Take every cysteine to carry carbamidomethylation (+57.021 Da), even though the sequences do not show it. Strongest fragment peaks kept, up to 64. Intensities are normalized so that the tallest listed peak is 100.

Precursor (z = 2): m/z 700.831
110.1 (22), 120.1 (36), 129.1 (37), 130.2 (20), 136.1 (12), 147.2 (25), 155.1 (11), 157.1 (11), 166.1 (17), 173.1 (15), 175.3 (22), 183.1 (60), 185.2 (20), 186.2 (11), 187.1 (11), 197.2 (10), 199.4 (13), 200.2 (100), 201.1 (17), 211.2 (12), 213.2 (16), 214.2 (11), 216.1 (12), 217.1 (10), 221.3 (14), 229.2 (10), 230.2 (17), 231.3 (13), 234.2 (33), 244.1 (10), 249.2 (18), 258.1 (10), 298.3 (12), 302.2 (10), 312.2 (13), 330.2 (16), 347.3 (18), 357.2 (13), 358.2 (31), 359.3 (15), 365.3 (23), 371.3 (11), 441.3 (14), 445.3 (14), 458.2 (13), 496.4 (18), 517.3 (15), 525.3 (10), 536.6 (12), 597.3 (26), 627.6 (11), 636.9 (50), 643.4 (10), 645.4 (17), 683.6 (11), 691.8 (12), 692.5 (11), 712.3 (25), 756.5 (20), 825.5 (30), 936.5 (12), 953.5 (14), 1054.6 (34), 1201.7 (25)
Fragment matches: 147.2 = y1, 234.2 = y2, 365.3 = y3, 496.4 = y4, 597.3 = y5, 712.3 = y6, 825.5 = y7, 953.5 = y8, 1054.6 = y9, 1201.7 = y10, 200.2 = b2, 347.3 = b3, 129.1 = y1-H2O, 183.1 = b2-NH3, 330.2 = b3-NH3, 691.8 = p-H2O++, 120.1 = Imm-F
Assignment: AQFTQLDTMMSK
Estimated confidence: 99%
Modified residues: none
Intensity explained: 44%
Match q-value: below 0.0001

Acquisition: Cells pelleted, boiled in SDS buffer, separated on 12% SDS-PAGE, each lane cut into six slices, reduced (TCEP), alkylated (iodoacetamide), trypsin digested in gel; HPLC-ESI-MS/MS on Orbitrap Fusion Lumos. Conditions of this sample: organism: Salmonella enterica serovar Typhimurium; material: cells; medium: M9CA medium with glucose. The proteins had been digested by trypsin. Measured on Orbitrap Fusion Lumos. MS2 resolution: low (0.5 m/z tolerance).